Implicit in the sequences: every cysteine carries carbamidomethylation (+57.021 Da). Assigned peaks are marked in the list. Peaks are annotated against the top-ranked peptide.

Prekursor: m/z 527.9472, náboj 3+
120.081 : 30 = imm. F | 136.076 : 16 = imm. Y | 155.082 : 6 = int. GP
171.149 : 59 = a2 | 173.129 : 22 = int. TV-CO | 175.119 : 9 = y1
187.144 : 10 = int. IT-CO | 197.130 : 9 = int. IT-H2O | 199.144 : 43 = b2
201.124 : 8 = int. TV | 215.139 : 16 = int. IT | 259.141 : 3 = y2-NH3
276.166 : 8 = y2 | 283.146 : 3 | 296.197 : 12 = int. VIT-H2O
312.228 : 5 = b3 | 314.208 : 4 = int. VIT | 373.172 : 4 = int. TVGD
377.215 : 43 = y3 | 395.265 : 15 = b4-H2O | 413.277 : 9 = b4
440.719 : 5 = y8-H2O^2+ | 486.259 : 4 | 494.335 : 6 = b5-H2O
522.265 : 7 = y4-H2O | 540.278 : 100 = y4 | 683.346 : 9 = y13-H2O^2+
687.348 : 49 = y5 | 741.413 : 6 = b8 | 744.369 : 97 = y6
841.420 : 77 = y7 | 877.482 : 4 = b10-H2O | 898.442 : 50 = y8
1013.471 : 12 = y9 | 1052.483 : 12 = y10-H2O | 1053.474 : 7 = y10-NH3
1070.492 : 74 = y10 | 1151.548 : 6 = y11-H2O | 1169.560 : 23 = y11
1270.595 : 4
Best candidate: VVITVGDGPGFYTTR, very high, 99%
Modifications: none; Molecular formula: C72H112N18O22; Calculated monoisotopic mass: 1580.8199 Da; Share of listed intensity explained: 99%; Bonds covered: 13 of 14; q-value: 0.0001; Observed mass: 1580.820 Da

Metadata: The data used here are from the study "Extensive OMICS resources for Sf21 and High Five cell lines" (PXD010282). The study's record names Spodoptera frugiperda and Trichoplusia ni. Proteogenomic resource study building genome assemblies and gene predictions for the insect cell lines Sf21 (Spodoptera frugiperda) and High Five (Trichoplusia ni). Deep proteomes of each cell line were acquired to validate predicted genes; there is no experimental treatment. Sample conditions: strain: High Five; material: cells; extract: tryptic peptides, high pH reversed-phase prefractionated; method: MaxQuant Andromeda peak list, HCD FTMS. Digestion enzyme: trypsin. The software merged each recognised isotope cluster into one peak at charge 1.